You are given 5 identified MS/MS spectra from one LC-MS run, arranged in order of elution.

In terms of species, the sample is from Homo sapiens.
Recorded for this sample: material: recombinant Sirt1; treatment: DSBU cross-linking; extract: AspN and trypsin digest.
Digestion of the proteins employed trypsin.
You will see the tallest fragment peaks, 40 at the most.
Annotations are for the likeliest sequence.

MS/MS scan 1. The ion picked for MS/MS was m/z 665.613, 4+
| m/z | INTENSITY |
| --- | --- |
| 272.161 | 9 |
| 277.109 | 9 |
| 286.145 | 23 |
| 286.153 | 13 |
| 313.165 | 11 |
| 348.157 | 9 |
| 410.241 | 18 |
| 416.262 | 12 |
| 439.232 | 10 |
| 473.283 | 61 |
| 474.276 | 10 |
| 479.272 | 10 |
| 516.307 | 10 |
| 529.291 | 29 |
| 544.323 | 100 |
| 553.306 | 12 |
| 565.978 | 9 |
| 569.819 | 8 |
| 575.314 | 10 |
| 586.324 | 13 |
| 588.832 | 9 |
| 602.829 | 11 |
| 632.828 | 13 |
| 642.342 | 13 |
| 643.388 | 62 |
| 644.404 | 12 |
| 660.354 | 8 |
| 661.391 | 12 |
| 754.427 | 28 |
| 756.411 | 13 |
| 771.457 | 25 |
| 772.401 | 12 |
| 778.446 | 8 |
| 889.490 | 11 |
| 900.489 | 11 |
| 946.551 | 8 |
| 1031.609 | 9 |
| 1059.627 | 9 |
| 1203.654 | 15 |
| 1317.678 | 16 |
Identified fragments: 416.262 = y3, 473.283 = y4, 544.323 = y5, 643.388 = y6, 771.457 = y7, 900.489 = y8, 1203.654 = b10, 1317.678 = b11, 286.153 = y2-NH3, 754.427 = y7-NH3, 410.241 = b4-H2O, 529.291 = b9-H2O 2+
Putative IDs:
1. EGKLLRNYTQNIDTLEQVAGIQR 90%

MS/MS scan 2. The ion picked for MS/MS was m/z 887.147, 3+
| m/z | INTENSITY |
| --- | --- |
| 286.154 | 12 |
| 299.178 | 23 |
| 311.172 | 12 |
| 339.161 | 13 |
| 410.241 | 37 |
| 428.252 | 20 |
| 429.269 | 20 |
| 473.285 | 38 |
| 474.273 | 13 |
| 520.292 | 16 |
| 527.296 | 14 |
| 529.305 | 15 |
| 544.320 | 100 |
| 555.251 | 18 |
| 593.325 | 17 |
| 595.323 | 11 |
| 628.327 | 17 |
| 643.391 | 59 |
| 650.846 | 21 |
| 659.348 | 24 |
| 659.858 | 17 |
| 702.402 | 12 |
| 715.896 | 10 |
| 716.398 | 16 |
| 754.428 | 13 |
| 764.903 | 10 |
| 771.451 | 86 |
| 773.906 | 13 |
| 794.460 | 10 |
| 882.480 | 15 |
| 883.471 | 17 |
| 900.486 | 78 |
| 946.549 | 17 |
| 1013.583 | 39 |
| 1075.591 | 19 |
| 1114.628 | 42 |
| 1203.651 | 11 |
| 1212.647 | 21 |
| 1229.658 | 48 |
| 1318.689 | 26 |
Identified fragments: 473.285 = y4, 544.320 = y5, 643.391 = y6, 771.451 = y7, 900.486 = y8, 1013.583 = y9, 1114.628 = y10, 1229.658 = y11, 428.252 = b4, 1075.591 = b9, 1203.651 = b10, 659.348 = b11 2+, 715.896 = b12 2+, 286.154 = y2-NH3, 527.296 = y5-NH3, 754.428 = y7-NH3, 882.480 = y8-H2O, 883.471 = y8-NH3, 410.241 = b4-H2O, 794.460 = b7-NH3, 593.325 = b10-H2O 2+, 650.846 = b11-NH3 2+, 764.903 = b13-NH3 2+, 716.398 = b12 2+ 13C
Putative IDs:
1. EGKLLRNYTQNIDTLEQVAGIQR 99%

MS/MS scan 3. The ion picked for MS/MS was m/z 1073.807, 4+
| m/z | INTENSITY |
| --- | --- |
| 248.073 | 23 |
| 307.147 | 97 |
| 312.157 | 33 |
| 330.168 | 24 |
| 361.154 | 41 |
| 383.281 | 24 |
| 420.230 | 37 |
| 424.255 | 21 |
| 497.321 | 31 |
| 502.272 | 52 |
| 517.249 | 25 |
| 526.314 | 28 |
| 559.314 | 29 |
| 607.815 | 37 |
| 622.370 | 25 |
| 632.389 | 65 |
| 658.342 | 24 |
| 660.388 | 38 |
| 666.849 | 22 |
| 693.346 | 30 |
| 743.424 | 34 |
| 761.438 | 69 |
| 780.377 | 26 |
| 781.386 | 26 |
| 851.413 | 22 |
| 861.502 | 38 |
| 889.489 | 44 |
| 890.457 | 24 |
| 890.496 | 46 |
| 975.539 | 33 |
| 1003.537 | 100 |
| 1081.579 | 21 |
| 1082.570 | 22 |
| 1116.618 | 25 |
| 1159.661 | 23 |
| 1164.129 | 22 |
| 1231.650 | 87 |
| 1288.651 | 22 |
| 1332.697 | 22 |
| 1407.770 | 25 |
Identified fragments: 307.147 = y2, 420.230 = y3, 693.346 = y5, 780.377 = y6, 851.413 = y7, 383.281 = b3, 497.321 = b4, 660.388 = b5, 761.438 = b6, 889.489 = b7, 1003.537 = b8, 502.272 = b8 2+, 1116.618 = b9, 1231.650 = b10, 1332.697 = b11, 666.849 = b11 2+, 1164.129 = b20 2+, 743.424 = b6-H2O, 607.815 = b10-NH3 2+, 658.342 = b11-NH3 2+, 632.389 = a5, 861.502 = a7, 975.539 = a8, 248.073 = int SC(cam), 312.157 = int IDT-H2O, 330.168 = int IDT, 361.154 = int SC(cam)L, 781.386 = y6 13C, 890.496 = b7 13C
Putative IDs:
1. LLRNYTQNIDTLEQVAGIQRIIQC(cam)HGSFATASC(cam)LIC(cam)K 90%

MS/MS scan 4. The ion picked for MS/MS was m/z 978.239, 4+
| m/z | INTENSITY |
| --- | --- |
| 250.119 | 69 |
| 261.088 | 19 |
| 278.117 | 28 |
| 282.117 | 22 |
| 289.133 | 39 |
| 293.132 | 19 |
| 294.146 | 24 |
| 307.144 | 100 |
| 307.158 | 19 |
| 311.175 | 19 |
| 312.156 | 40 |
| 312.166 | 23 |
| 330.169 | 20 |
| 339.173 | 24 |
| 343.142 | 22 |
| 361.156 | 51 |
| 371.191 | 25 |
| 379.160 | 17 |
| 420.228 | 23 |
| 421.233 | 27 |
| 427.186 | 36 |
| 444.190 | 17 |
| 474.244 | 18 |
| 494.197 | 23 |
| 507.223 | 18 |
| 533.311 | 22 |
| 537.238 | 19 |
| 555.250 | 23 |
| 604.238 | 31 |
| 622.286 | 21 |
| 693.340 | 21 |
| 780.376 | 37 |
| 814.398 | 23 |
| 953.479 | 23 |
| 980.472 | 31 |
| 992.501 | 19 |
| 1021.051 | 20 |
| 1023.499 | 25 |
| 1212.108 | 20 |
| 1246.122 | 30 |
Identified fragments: 307.144 = y2, 420.228 = y3, 533.311 = y4, 693.340 = y5, 780.376 = y6, 1023.499 = y9, 1246.122 = y22 2+, 278.117 = b2, 379.160 = b3, 507.223 = b4, 289.133 = y2-H2O, 261.088 = b2-NH3, 361.156 = b3-H2O, 604.238 = b5-NH3, 250.119 = a2, 312.156 = int IDT-H2O, 330.169 = int IDT, 371.191 = int LEQ
Putative IDs:
1. NYTQNIDTLEQVAGIQRIIQC(cam)HGSFATASC(cam)LIC(cam)K 90%

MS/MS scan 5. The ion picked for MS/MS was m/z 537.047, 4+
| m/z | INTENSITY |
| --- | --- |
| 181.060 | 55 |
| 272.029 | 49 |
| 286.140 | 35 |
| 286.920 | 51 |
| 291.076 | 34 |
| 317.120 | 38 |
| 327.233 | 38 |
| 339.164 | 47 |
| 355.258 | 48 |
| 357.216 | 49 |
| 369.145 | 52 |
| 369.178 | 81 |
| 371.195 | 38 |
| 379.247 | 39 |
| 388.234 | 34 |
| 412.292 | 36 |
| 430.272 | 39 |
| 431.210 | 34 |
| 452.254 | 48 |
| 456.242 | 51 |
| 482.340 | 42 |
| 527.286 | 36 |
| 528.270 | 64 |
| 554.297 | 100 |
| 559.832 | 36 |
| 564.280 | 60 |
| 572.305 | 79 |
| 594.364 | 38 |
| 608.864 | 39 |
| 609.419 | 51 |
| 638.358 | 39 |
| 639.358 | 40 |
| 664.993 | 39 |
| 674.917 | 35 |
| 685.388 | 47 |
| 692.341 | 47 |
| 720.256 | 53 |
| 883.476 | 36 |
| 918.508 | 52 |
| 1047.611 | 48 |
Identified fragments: 564.280 = y4, 692.341 = y5, 918.508 = y7, 608.864 = y10 2+, 357.216 = b3, 572.305 = b5, 685.388 = b6, 554.297 = b5-H2O, 286.140 = int DAV, 371.195 = int LQE, 412.292 = int AVKL
Putative IDs:
1. KDINTIEDAVKLLQEC(cam)KK 90%